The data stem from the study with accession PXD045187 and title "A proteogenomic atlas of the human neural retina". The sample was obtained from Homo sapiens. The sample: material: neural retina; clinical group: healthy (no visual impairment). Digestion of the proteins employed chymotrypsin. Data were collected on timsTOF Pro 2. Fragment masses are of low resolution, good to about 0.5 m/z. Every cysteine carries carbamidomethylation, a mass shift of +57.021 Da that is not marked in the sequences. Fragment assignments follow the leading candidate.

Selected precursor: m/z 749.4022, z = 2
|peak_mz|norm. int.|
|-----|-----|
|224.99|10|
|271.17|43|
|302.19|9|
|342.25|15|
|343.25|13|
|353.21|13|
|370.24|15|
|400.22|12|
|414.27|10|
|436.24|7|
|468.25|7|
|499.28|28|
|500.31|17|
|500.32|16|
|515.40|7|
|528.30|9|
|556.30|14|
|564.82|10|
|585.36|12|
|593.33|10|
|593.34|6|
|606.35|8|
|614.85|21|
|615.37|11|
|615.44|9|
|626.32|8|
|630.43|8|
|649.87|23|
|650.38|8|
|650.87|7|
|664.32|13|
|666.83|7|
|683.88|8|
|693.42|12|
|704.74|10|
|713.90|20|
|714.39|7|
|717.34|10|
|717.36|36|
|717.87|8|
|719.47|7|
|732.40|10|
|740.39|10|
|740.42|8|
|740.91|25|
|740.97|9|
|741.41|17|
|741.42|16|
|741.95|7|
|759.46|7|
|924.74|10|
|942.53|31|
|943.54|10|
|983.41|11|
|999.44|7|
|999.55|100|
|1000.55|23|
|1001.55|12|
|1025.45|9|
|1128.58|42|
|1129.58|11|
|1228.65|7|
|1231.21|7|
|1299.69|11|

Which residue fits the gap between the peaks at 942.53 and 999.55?
Here the gap is 57.02, a match for glycine (G) with its residue mass of 57.02.

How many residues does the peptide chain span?
Residue count: 14.

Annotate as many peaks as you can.
b3 at 271.17, a4 at 342.25, b4-NH3 at 353.21, b4 at 370.24, b5 at 499.28, y4 at 515.40, a6 at 528.30, b6 at 556.30, y10++ at 564.82, y12++ at 649.87, b13++ at 683.88, y13++ at 713.90, y8 at 942.53, y8 isotope at 943.54, b10 at 983.41, y9 at 999.55, y9 isotope at 1000.55, y10 at 1128.58, y10 isotope at 1129.58

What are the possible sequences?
{"AQAVEGPSENVRKL": "99%"}